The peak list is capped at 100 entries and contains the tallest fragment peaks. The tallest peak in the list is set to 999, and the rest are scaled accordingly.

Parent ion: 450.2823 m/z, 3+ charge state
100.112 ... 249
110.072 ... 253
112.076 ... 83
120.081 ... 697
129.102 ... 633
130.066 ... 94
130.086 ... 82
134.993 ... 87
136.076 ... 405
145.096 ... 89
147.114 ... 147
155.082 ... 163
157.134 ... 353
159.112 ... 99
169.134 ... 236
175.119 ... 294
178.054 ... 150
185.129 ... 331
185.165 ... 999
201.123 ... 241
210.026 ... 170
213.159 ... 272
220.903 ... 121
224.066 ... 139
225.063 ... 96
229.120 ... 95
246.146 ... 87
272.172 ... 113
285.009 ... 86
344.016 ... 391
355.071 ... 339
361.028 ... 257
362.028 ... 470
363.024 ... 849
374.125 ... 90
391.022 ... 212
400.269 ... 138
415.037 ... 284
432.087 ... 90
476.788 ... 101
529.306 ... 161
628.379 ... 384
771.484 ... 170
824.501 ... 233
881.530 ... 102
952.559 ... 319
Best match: VIALAGPVVEKPR (confidence 0.99)
Mods: none
Molecular formula: C62H109N17O16
Calculated mass: 1347.8238 Da
Mass error: +0.9 ppm
Cleavages seen: 9 of 12
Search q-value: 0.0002
Neutral mass: 1347.825 Da
What each peak is: {"175.119": "y1", "272.172": "y2", "400.269": "y3", "529.306": "y4", "628.379": "y5", "824.501": "y7", "881.530": "y8", "952.559": "y9", "476.788": "y9 2+", "213.159": "b2", "185.165": "a2"}

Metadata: The proteins underwent trypsin digestion. MS/MS acquired on Orbitrap Fusion. These are deconvoluted peaks, so an ion of higher charge, the precursor included, can appear at its 1+ m/z.